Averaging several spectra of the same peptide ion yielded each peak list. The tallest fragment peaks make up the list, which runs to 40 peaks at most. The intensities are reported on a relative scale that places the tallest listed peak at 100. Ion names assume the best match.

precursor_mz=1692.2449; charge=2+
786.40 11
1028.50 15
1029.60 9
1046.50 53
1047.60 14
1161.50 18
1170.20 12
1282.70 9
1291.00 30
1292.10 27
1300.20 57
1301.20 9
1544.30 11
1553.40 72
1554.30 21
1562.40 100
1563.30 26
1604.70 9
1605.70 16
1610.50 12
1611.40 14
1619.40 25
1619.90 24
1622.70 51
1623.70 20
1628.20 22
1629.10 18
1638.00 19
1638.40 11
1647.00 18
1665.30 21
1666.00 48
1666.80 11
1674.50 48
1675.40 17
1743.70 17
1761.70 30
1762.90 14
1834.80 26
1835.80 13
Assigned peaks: 1046.50 y9 | 1622.70 y14 | 1834.80 y16 +PD | 1300.20 y22^2 | 1628.20 y29^2 | 1761.70 b16 | 1028.50 y9-18 | 1604.70 y14-18 | 1605.70 y14-17 | 1291.00 y22-18^2 | 1743.70 b16-18 | 1161.50 y10 or b11 | 1562.40 b28^2 or y28-18^2 | 1029.60 y9-18 13C | 1047.60 y9 13C | 1623.70 y14 13C | 1835.80 y16 13C
Best match: ELAAVSVDC[+57.0215]SEYPKPDC[+57.0215]TAEDRPLC[+57.0215]GSDNK
P(correct): 90%
Modified residues: carbamidomethylation on C9, carbamidomethylation on C17 and carbamidomethylation on C25; Chemical formula: C138H219N39O54S3; Monoisotopic mass: 3382.4752 Da; From protein: Ovomucoid (P01005); Protein positions: 154-183; Protein's organism: Gallus gallus

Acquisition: The material is from Gallus gallus. The experiment used CID for fragmentation. MS2 resolution: low (0.5 m/z tolerance).